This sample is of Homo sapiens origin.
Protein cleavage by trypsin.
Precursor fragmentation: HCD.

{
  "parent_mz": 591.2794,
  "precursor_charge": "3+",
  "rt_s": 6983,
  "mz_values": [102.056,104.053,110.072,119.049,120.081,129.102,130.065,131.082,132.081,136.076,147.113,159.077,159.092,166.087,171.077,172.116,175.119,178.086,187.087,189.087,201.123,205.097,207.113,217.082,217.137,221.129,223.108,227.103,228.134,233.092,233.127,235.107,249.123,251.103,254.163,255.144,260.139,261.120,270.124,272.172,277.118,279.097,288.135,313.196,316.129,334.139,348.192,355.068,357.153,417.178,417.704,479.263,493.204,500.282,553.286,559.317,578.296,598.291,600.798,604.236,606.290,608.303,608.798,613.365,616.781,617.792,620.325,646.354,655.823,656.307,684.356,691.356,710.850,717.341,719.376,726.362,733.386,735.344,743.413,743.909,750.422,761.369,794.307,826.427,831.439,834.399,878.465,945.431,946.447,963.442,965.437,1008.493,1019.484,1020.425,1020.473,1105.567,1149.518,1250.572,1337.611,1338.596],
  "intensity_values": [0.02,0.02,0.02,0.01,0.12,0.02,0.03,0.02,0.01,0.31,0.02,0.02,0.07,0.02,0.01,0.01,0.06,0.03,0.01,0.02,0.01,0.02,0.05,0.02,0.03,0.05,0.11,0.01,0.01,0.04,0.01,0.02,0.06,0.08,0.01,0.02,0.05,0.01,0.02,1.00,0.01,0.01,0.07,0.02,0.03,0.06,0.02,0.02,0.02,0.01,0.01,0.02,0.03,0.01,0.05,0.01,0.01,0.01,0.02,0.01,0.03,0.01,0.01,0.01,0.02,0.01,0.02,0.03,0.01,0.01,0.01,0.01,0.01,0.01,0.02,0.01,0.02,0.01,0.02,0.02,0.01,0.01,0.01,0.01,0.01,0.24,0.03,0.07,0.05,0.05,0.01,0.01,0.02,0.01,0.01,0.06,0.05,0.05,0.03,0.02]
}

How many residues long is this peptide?
Peptide length = 14 residues.

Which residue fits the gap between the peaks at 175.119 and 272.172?
The gap amounts to 97.053; the matching residue is proline (P) at residue mass 97.053.

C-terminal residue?
R = arginine.

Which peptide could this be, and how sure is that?
YSTWEPEEHILDPR
Match confidence: 0.90

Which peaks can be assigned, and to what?
102.056 imm E, 110.072 imm H, 136.076 imm Y, 159.092 imm W, 171.077 internal ST-H2O, 175.119 y1, 189.087 internal ST, 223.108 a2, 227.103 internal EP, 233.092 b2-H2O, 251.103 b2, 254.163 y2-H2O, 255.144 y2-NH3, 260.139 internal TW-CO, 270.124 internal TW-H2O, 272.172 y2, 288.135 internal TW, 316.129 internal WE, 334.139 b3-H2O, 417.178 internal TWE, 479.263 internal HILD, 493.204 internal PEEH, 500.282 y4, 553.286 y9++, 606.290 internal PEEHI, 608.798 y10-H2O++, 613.365 y5, 710.850 y11++, 719.376 internal PEEHIL, 750.422 y6, 761.369 y12++, 1105.567 y9

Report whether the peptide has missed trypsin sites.
None.